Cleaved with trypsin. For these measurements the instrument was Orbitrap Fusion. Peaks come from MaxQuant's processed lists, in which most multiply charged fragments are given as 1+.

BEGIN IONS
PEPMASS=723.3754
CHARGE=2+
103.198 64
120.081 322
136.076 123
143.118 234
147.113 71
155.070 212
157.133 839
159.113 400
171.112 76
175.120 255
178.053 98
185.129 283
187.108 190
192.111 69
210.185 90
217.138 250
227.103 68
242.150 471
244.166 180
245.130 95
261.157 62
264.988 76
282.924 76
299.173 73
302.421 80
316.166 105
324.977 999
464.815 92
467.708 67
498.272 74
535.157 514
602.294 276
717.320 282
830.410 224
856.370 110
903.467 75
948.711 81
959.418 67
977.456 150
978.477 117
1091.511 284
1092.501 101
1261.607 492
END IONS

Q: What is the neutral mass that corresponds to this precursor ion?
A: 1444.736 Da, i.e. (m/z − 1.00728) × 2.

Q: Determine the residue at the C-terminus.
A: R, that is, arginine.

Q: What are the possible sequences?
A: AIGLNFIDTYYR (99%)

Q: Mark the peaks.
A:
175.120 → y1
602.294 → y4
717.320 → y5
830.410 → y6
977.456 → y7
1091.511 → y8
1261.607 → y10
185.129 → b2
242.150 → b3
157.133 → a2
143.118 → int IG-CO
171.112 → int IG
261.157 → int FI
120.081 → imm F
136.076 → imm Y

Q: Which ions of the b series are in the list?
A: b2 and b3.

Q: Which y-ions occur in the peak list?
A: y1, y4, y5, y6, y7, y8 and y10.

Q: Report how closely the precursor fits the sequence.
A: The calculated value is m/z 723.3748, and the resulting error is +0.8 ppm.